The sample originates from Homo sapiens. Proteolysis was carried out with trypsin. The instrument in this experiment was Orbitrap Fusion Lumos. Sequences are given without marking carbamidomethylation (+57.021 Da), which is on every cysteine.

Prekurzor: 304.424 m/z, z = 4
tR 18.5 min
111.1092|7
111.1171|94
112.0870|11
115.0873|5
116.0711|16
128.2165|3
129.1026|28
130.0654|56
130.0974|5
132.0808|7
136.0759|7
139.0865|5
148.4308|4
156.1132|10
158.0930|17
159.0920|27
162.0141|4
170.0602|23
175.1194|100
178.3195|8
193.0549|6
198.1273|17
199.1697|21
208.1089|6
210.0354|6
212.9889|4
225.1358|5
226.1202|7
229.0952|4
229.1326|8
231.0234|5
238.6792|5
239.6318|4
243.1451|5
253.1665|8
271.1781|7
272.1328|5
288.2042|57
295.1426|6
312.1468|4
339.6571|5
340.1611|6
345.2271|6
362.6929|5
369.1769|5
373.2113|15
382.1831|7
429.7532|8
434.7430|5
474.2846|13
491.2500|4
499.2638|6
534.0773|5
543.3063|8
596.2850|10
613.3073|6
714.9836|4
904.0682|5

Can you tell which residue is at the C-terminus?
R (arginine).

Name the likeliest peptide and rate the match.
KNNLRDWLR
ID confidence: 0.99
Next best: none close

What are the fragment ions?
175.1194 [y1]; 288.2042 [y2]; 159.0920 [W immonium]; 158.0930 [y1-NH3]; 373.2113 [y5++]; 474.2846 [y3]; 112.0870 [R-NH3 immonium]; 429.7532 [y6++]; 229.1326 [y3-NH3++]; 226.1202 [b2-NH3]; 271.1781 [y2-NH3]; 340.1611 [b3-NH3]; 499.2638 [int. NLRD]; 225.1358 [b2-H2O]; 362.6929 [b6-NH3++]; 243.1451 [b2]